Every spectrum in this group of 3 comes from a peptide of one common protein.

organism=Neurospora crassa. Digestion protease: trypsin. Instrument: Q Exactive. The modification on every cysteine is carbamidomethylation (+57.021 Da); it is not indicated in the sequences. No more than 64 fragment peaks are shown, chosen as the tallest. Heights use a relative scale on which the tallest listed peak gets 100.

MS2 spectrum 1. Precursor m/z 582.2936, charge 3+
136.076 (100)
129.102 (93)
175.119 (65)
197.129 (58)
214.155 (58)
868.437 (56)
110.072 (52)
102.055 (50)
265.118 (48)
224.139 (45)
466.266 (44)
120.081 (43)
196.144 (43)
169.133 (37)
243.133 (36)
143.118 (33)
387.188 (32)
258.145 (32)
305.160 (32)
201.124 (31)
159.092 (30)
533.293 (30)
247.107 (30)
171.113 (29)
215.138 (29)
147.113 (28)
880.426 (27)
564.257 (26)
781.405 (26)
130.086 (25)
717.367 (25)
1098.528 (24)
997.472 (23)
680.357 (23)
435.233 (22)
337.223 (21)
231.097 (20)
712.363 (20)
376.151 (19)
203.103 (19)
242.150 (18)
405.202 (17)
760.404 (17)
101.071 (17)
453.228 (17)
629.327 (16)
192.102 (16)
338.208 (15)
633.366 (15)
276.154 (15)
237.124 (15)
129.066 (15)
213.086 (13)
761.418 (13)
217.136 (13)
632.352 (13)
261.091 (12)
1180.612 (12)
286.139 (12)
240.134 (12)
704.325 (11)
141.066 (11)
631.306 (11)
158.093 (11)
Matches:
1. QLIEYTESTFKEEK - near certain, 99%
Matched peaks: 101.071 [a1], 102.055 [immonium E], 120.081 [immonium F], 129.102 [y1-H2O], 130.086 [y1-NH3], 136.076 [immonium Y], 147.113 [y1], 203.103 [y3(2+)], 213.086 [TE-H2O internal], 214.155 [a2], 215.138 [IE-CO internal], 224.139 [b2-H2O], 231.097 [TE internal], 237.124 [YT-CO internal], 242.150 [b2], 243.133 [IE internal], 247.107 [YT-H2O internal], 258.145 [y2-H2O], 265.118 [YT internal], 276.154 [y2], 337.223 [b3-H2O], 338.208 [b3-NH3], 387.188 [y3-H2O], 405.202 [y3], 466.266 [b4-H2O], 533.293 [y4], 629.327 [b5-H2O], 631.306 [y10(2+)], 680.357 [y5], 781.405 [y6], 868.437 [y7], 997.472 [y8], 1098.528 [y9]

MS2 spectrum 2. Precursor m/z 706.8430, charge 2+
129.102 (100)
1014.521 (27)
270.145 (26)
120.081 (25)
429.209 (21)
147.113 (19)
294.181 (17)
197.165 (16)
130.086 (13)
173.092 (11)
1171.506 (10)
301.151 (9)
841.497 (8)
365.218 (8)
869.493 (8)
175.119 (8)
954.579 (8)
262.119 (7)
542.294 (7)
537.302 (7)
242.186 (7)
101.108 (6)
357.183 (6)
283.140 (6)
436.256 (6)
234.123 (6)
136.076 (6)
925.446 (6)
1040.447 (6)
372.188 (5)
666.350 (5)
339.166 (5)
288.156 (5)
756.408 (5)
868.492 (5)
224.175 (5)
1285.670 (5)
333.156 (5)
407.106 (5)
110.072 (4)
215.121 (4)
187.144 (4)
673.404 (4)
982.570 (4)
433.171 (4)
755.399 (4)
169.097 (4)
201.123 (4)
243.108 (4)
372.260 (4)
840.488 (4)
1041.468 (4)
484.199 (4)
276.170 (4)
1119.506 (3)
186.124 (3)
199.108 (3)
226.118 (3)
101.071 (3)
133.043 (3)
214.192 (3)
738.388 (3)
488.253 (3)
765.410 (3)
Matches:
1. KIMDCVETAAFK - very likely, 90%
Matched peaks: 101.108 [a1], 120.081 [immonium F], 129.102 [y1-H2O], 130.086 [y1-NH3], 133.043 [immonium C(cam)], 147.113 [y1], 214.192 [a2], 224.175 [b2-H2O], 242.186 [b2], 276.170 [y2-H2O], 294.181 [y2], 365.218 [y3], 407.106 [MDC internal], 436.256 [y4], 488.253 [b4], 537.302 [y5], 666.350 [y6], 765.410 [y7], 925.446 [y8], 1119.506 [b10], 1171.506 [y10]

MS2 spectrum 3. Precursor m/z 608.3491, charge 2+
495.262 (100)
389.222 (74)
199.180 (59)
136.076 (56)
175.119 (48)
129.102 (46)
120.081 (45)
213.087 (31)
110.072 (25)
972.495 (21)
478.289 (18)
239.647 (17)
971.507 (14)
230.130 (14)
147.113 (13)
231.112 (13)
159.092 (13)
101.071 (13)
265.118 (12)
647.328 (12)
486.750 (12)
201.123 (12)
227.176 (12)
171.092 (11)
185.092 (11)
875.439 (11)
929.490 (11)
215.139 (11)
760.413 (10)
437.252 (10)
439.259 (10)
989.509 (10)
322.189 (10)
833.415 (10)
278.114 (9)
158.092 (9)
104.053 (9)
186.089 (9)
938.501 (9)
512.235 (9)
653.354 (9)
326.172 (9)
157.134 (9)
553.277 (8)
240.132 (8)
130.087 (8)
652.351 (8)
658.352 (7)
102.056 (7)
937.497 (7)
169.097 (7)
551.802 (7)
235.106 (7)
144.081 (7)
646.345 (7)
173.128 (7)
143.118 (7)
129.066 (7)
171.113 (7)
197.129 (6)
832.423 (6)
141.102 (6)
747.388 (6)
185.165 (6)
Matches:
1. LIPDIADRFR - near certain, 99%
Matched peaks: 120.081 [immonium F], 158.092 [y1-NH3], 175.119 [y1], 185.092 [PD-CO internal], 199.180 [a2], 213.087 [PD internal], 227.176 [b2], 322.189 [y2], 326.172 [IPD internal], 389.222 [y6(2+)], 439.259 [b4], 478.289 [y3], 486.750 [y8-NH3(2+)], 495.262 [y8(2+)], 512.235 [PDIAD internal], 551.802 [y9(2+)], 646.345 [y5-H2O], 647.328 [y5-NH3], 760.413 [y6-NH3], 875.439 [y7-NH3], 971.507 [y8-H2O], 972.495 [y8-NH3], 989.509 [y8]

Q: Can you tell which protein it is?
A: NADH:ubiquinone reductase (non-electrogenic) (nde-2, Q7S2Y9).

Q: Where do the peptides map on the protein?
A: KIMDCVETAAFK (255-266), LIPDIADRFR (306-315), QLIEYTESTFKEEK (332-345).

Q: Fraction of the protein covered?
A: The protein has 577 residues and they cover 36 of them (6%).